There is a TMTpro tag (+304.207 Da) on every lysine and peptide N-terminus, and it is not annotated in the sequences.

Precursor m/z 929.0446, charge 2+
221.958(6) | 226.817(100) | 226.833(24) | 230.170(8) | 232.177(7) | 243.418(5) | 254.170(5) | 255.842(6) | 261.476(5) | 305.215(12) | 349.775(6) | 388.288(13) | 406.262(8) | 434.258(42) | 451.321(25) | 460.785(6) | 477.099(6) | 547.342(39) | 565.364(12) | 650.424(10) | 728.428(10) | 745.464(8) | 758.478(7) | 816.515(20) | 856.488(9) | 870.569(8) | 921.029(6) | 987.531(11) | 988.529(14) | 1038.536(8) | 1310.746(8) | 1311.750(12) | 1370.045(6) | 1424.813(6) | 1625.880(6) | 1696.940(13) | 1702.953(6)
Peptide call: EIPLIMQYNK 99%
Modifications: only the fixed ones
Mass error: +1.1 ppm
Bond coverage: 7 of 9
Source protein: Gliding-motility protein MglA (MglA, Q6MH29)
Residues: 133-142
Species: Bdellovibrio bacteriovorus
Order not fixed by the main ion series: P3-I5
Labelled peaks: 434.26: b1, 547.34: b2, 451.32: y1, 988.53: y5 iso1, 305.22: cleaved tag, 565.36: y2, 987.53: y5, 728.43: y3, 856.49: y4, 406.26: a1, 870.57: b5, 1310.75: y8

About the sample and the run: The sample analysed here came from Bdellovibrio bacteriovorus HD100. Sample details: strain: HD100 and K-12 MG1655; material: cell pellet; genotype: wild type; medium: Ca/HEPES buffer. The protein sample was treated with trypsin for digestion. Measurements were performed with Orbitrap Fusion Lumos as the instrument.